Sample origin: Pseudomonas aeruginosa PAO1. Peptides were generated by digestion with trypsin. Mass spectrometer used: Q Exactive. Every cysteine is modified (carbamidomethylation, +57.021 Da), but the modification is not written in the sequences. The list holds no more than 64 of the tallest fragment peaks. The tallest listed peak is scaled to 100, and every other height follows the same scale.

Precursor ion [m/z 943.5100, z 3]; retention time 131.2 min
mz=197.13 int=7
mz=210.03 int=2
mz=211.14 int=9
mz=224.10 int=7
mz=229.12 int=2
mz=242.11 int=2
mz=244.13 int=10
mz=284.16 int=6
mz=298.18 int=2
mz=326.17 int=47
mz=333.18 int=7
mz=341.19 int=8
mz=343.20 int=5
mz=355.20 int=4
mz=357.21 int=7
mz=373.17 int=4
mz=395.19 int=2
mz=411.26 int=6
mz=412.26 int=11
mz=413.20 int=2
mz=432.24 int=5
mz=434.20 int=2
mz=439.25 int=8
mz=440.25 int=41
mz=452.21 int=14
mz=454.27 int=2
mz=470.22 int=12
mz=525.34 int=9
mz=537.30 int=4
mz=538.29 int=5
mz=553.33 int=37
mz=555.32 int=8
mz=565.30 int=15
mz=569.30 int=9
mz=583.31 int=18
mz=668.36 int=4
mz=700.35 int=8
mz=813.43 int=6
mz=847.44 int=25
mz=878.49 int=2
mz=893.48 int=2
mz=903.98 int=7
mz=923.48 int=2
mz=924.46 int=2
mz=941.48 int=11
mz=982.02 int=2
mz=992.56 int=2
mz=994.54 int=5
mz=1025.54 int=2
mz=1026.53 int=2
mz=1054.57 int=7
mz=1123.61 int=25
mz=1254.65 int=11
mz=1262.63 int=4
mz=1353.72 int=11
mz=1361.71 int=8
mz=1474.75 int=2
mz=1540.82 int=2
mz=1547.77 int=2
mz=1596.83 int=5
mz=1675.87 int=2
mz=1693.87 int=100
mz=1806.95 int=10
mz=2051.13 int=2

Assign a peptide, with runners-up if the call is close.
* GSPIDLPVSGVIPGWVEALQLMHVGEK - firm

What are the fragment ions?
197.13 = int(PV) | 211.14 = int(PI) | 224.10 = b3-H2O | 229.12 = int(ID) | 242.11 = b3 | 244.13 = int(VSG) | 284.16 = int(PVS) | 298.18 = int(SPI) | 326.17 = int(PID) | 333.18 = y3 | 343.20 = int(VSGV) | 355.20 = b4 | 357.21 = int(SGVI) | 413.20 = int(SPID) | 432.24 = y4 | 439.25 = int(PIDL) | 440.25 = int(PVSGV) | 452.21 = b5-H2O | 470.22 = b5 | 553.33 = int(PVSGVI) | 555.32 = a6 | 565.30 = b6-H2O | 569.30 = y5 | 583.31 = b6 | 668.36 = y12-H2O^2 | 700.35 = y6 | 813.43 = y7 | 847.44 = y15^2 | 903.98 = y16^2 | 923.48 = b10 | 924.46 = y8-NH3 | 941.48 = y8 | 982.02 = y18^2 | 1025.54 = y19^2 | 1054.57 = y9 | 1123.61 = y21^2 | 1254.65 = y11 | 1353.72 = y12 | 1596.83 = y14 | 1675.87 = y15-H2O | 1693.87 = y15 | 1806.95 = y16

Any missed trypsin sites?
There are none.

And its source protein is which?
Peptidyl-prolyl cis-trans isomerase (PA3262, Q9HYX8), residues 166 to 192.